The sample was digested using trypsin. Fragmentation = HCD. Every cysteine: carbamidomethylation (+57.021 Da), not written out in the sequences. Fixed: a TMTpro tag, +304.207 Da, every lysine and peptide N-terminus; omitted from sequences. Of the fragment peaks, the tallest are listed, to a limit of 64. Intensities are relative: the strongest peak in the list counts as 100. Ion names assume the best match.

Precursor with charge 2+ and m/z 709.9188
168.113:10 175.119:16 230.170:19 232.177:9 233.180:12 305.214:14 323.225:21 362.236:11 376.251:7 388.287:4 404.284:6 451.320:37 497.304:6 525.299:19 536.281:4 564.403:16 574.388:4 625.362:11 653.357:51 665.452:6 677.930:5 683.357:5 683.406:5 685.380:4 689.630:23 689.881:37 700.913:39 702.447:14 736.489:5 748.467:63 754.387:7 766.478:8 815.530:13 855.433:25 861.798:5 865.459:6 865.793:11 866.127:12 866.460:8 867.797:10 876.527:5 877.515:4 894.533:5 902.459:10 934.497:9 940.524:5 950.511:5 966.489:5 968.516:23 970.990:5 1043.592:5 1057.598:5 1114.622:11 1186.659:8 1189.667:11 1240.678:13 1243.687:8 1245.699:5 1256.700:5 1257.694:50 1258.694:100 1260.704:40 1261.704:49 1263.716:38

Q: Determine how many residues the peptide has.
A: 7 amino acid residues.

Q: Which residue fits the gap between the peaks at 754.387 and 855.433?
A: The difference is 101.046, which corresponds to threonine (T), residue mass 101.048.

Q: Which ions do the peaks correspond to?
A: 451.320 = y1 +K, 564.403 = y2 +I, 665.452 = y3 +T, 736.489 = y4 +A, 1043.592 = y6 +CF, 376.251 = b1 +A, 536.281 = b2 +C, 683.357 = b3 +F, 754.387 = b4 +A, 855.433 = b5 +T, 968.516 = b6 +I, 950.511 = b6-H2O, 940.524 = a6, 700.913 = p-H2O^2, 305.214 = tag ion

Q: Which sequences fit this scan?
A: ACFATIK (prob. 0.99)